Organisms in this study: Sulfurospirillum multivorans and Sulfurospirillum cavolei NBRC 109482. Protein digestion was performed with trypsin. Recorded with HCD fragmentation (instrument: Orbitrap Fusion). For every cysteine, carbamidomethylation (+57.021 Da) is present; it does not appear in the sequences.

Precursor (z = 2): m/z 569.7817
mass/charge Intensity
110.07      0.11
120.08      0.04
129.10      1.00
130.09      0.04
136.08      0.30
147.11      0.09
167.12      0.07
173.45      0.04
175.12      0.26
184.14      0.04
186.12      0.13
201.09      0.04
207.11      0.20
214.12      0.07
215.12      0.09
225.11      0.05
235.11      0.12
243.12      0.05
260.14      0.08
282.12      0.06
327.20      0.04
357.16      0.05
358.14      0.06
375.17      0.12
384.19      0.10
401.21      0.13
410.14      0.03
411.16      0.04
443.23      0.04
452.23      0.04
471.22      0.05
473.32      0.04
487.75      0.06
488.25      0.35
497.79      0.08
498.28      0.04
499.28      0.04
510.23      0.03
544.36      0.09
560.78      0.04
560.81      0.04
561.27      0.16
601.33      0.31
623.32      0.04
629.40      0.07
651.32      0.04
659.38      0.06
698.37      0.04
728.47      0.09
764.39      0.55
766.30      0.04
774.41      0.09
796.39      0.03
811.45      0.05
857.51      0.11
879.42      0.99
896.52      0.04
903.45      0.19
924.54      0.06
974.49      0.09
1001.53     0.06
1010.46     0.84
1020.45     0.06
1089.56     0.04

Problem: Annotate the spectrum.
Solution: immonium Y 136.08, y(1) 175.12, b(2)-NH3 243.12, b(2) 260.14, b(3)-H2O 357.16, b(3)-NH3 358.14, b(3) 375.17, y(3)-NH3 384.19, y(3) 401.21, internal MDY 410.14, y(4)-NH3 471.22, y(4) 488.25, precursor-H2O(2+) 560.78, precursor-NH3(2+) 561.27, y(5) 601.33, a(5) 623.32, b(5) 651.32, y(6) 764.39, y(7) 879.42, y(8) 1010.46

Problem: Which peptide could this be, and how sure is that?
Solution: KMDYLSPER (confident, 99%)

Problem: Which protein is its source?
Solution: Elongation factor 4 (lepA, A0AA86AJ50, Sulfurospirillum multivorans), residues 432 to 440.

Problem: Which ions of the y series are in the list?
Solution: y1, y3, y4, y5, y6, y7 and y8.